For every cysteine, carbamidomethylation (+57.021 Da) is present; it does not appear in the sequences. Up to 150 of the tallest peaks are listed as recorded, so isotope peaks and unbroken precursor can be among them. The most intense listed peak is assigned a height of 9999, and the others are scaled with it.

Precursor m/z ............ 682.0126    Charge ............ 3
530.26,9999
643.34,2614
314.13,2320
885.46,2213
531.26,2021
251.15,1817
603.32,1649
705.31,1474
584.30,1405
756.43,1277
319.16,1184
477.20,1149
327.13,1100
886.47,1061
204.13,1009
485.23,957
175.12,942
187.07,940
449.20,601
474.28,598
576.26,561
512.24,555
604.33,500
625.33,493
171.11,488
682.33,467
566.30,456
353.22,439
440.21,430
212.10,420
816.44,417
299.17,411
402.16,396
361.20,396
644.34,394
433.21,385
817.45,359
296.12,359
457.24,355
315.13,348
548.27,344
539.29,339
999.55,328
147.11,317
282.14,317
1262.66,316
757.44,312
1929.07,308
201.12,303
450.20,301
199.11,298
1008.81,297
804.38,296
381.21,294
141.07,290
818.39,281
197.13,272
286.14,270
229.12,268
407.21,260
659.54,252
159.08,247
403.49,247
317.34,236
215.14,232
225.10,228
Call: GEQGLVPTDYVEILPNDGK, very strong, 99%
Error: -0.0 ppm
Bond coverage: 12 of 18
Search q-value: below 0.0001
Protein: Sorting nexin-9 (Snx9, Q91VH2)
Protein positions: 47-65
Taxon: Mus musculus
Observed mass: 2043.016 Da
Order not fixed by the main ion series: G1-E2, G4-L5, P7-V11
Peak assignments:
530.26,y5
643.34,y6
314.13,internal PTD
885.46,y8
531.26,y5 iso1
705.31,internal PTDYVE
584.30,b6
756.43,y7
319.16,y3
477.20,internal PTDY
327.13,internal PND
886.47,y8 iso1
204.13,y2
485.23,b5
187.07,b2
576.26,internal PTDYV
512.24,y5-H2O
625.33,y6-H2O
171.11,internal GL
566.30,b6-H2O
440.21,internal LPND
212.10,internal PN
299.17,internal QGL
644.34,y6 iso1
433.21,y4
296.12,internal PTD-H2O
457.24,a5
315.13,b3
147.11,y1
201.12,internal VE-CO
199.11,internal PT
197.13,internal VP
229.12,internal VE
159.08,a2

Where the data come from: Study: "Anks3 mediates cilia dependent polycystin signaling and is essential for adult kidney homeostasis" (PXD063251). The biological source of the sample is Mus musculus. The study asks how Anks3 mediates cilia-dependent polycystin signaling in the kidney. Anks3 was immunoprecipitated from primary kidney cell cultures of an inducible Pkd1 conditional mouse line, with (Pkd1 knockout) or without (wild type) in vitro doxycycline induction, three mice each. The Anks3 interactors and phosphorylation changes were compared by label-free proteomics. Sample details: strain: Pkd1 flox/flox; Pax8rtTA; TetOCre; material: primary kidney cell culture; extract: anti-Anks3 immunoprecipitate, 75 kDa gel band. Digestion: trypsin. Note that the instrument was Q Exactive Plus.